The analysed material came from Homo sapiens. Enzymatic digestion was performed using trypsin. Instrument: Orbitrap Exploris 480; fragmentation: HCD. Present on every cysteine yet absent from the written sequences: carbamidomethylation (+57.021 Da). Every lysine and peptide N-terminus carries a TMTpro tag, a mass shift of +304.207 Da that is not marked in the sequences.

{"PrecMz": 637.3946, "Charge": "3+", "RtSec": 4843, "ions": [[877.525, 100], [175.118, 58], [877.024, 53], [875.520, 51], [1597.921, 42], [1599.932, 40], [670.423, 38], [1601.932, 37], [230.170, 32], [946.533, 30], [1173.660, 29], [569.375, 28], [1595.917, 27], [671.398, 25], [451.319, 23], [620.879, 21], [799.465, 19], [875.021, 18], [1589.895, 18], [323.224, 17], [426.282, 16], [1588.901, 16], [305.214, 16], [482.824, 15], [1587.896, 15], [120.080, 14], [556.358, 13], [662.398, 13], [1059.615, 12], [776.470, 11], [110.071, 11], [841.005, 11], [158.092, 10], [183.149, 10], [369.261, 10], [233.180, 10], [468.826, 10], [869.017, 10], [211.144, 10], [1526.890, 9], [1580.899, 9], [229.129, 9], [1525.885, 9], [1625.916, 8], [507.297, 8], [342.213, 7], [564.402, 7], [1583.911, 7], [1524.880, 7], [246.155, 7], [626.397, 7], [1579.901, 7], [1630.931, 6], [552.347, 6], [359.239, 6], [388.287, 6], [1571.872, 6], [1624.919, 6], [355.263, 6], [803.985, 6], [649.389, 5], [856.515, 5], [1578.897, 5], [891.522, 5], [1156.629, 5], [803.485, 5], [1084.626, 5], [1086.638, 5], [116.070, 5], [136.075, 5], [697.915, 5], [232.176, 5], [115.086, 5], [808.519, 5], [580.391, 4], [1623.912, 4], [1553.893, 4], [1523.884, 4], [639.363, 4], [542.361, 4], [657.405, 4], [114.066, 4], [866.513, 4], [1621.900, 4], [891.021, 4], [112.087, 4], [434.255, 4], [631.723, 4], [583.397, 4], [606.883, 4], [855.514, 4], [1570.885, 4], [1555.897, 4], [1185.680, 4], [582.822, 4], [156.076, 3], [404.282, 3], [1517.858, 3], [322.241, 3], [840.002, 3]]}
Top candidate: KNLFETPILAR, confident, 99%
Molecular formula: C76[13C]14H150N18[15N]4O22 | Matched intensity: 34% | Cleavages seen: 9 of 10 | Taxon: Homo sapiens
Fragment assignments: {"y1": 175.118, "y2": 246.155, "y3": 359.239, "y5": 569.375, "y6": 670.423, "y7": 799.465, "y8": 946.533, "y9": 1059.615, "y10": 1173.660, "b1^2+": 369.261, "b2^2+": 426.282, "b3^2+": 482.824, "b4^2+": 556.358, "b5^2+": 620.879, "b6^2+": 671.398, "b8^2+": 776.470, "y1-17": 158.092, "y2-17": 229.129, "y3-17": 342.213, "y5-17": 552.347, "y10-17": 1156.629, "b6-18^2+": 662.398, "precursor-17^3+": 631.723, "R-17 immonium": 112.087, "F immonium": 120.080, "intact tag": 305.214}